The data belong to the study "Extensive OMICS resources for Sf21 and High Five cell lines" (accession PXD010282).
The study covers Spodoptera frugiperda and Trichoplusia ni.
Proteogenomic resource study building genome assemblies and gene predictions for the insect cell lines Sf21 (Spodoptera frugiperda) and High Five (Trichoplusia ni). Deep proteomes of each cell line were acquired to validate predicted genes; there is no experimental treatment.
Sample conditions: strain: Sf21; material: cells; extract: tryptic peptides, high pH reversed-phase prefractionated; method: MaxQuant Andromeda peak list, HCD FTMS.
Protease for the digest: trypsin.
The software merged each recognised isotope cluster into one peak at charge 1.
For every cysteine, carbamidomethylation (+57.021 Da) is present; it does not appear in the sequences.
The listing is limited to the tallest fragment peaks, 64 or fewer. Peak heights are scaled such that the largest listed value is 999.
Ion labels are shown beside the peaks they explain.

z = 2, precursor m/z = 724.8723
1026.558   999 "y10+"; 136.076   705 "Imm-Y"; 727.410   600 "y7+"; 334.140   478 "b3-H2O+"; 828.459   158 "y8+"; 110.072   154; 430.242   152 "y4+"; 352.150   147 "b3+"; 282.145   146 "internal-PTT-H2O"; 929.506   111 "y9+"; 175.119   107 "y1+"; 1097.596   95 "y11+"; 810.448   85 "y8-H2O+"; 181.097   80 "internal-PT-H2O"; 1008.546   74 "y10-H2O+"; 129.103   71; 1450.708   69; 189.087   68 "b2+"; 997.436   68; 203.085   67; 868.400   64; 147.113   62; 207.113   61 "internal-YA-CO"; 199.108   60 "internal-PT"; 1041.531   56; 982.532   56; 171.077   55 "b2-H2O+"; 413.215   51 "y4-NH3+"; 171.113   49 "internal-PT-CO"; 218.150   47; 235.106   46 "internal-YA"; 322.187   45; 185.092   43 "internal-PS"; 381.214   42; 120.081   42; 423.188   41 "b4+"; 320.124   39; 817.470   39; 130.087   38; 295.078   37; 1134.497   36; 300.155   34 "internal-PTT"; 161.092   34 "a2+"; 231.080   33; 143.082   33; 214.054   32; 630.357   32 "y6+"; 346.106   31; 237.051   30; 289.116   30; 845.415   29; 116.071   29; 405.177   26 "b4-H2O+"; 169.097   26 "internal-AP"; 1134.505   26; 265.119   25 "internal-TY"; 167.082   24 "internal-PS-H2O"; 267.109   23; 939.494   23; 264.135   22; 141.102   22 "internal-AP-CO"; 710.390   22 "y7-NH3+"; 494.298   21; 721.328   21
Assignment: STYAPTTPSLPASR
Probability correct: 99%
Mods: none
Error: -0.5 ppm
Share of listed intensity explained: 77%
Precursor neutral mass: 1447.730 Da